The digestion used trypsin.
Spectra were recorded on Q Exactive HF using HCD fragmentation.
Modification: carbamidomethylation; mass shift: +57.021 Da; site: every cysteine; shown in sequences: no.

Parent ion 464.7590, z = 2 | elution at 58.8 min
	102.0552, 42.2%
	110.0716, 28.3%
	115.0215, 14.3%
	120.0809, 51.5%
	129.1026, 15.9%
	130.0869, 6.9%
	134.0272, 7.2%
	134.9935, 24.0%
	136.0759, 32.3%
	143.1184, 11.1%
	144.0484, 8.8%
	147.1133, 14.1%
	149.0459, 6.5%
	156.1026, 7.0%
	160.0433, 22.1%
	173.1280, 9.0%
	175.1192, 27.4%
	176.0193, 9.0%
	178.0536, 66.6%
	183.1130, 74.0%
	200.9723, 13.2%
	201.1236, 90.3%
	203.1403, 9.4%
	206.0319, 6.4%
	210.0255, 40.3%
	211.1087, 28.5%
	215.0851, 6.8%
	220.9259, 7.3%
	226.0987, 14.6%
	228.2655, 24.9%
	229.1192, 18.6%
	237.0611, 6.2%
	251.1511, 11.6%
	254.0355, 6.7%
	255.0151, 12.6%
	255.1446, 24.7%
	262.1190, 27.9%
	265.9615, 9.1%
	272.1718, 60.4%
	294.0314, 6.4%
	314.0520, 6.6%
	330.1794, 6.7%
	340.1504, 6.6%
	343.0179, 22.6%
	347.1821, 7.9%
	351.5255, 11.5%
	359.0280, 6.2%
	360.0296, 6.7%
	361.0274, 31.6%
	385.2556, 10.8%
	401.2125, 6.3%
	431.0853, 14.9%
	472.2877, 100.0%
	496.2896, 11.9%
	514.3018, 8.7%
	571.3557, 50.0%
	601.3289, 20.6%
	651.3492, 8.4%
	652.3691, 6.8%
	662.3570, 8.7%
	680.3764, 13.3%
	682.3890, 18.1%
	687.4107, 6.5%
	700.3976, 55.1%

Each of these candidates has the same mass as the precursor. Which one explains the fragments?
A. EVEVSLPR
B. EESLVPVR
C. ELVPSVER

A fits best. Matched b and y ions: 7 for A, 1 for B and 1 for C.

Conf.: 99%
Explained peaks: y4 (472.2877), a2 (201.1236), y2 (272.1718), y6 (700.3976), y5 (571.3557), a1 (102.0552), b2-18 (211.1087), y1 (175.1192), y2-17 (255.1446), b2 (229.1192), y6-18 (682.3890), y3 (385.2556), b3-18 (340.1504)